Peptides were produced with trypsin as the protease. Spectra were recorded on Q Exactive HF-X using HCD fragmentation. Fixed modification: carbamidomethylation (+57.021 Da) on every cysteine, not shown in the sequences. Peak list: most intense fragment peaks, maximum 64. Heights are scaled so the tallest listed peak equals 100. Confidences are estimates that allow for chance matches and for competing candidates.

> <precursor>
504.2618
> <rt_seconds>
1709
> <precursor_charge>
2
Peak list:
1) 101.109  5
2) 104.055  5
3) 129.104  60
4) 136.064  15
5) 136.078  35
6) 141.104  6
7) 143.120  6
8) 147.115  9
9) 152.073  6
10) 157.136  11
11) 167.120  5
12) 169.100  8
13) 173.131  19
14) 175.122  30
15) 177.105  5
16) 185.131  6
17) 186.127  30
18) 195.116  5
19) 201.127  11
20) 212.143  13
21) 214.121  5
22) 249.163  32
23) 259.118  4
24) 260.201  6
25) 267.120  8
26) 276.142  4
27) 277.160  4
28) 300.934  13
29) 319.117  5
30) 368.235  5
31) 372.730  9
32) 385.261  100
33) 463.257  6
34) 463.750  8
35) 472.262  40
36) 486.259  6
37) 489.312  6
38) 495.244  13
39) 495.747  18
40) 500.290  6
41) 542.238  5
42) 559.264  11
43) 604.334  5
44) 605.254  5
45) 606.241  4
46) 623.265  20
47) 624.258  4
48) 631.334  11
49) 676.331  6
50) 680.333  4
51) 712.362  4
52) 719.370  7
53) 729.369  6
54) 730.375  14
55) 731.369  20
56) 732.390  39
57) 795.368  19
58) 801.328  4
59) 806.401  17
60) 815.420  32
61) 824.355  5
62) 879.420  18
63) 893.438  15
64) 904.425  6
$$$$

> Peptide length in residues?
Peptide length = 8 residues.

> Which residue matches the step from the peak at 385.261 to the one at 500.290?
The peaks are 115.029 apart, matching aspartate (D) with residue mass 115.027.

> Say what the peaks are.
y1	175.122
y3	385.261
y4	500.290
y5	631.334
y7	879.420
b2	276.142
b5	623.265
y3-NH3	368.235
y7-CH4SO	815.420
b2-CH4SO	212.143
b2-NH3	259.118
b5-CH4SO	559.264
b5-H2O	605.254
b5-NH3	606.241
a1	101.109
precursor-CH4SO^2+	472.262
precursor-NH3^2+	495.747
immonium M	104.055

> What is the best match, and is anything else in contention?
{"KM[Oxidation]TMDPIR": "confident"}

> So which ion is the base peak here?
That's y3 at m/z 385.261, in other words the last 3 residues (PIR), charge 1+.

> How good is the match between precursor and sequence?
The theoretical value, m/z 504.2543, yields a relative error of +14.9 ppm.

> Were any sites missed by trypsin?
missed=1; after K1.

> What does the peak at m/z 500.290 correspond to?
Identity of m/z 500.290: y4 - the last 4 residues (DPIR), charge 1+.